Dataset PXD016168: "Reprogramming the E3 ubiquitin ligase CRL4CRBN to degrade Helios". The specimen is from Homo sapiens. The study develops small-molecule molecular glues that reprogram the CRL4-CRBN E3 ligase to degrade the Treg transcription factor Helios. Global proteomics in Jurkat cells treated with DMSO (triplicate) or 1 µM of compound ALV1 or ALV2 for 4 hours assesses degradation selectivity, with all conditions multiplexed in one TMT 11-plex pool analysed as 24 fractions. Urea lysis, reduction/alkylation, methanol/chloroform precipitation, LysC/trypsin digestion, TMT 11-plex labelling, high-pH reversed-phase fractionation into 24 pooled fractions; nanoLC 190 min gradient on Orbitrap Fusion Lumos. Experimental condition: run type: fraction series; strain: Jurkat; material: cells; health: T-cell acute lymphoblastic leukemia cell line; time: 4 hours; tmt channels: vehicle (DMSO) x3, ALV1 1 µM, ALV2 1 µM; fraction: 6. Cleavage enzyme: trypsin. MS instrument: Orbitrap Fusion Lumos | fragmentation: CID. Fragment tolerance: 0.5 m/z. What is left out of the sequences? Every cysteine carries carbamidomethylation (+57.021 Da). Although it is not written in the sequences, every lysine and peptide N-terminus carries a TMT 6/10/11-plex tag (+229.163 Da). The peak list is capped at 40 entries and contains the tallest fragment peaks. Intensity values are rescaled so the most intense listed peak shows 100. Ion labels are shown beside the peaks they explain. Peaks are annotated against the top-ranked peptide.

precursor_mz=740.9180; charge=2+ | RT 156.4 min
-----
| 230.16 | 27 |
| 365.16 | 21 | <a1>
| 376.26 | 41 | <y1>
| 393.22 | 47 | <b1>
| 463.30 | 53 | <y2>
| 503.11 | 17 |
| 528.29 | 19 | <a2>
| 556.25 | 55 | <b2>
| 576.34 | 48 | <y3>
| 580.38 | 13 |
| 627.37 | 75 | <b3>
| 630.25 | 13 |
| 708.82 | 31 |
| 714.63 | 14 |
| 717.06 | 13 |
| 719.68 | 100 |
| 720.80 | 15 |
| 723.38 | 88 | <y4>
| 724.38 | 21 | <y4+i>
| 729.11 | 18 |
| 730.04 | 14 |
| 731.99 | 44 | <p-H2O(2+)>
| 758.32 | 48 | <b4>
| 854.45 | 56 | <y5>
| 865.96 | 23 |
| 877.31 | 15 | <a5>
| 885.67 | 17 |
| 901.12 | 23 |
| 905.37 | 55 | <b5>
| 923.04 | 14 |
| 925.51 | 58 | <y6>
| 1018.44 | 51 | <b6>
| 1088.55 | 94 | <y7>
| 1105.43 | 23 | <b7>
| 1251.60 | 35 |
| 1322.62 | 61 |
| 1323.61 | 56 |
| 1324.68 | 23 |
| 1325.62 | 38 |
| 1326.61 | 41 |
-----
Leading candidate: YYAMFLSK, probability 99%
Molecular formula: C66[13C]8H111N11[15N]2O16S; Monoisotopic mass: 1479.8202 Da; Error: +0.9 ppm; Share of listed intensity explained: 60%; Cleavages seen: 7 of 7; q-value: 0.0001; From protein: E3 ubiquitin-protein ligase UBR3 (UBR3, Q6ZT12); Position in protein: 637-644; Organism: Homo sapiens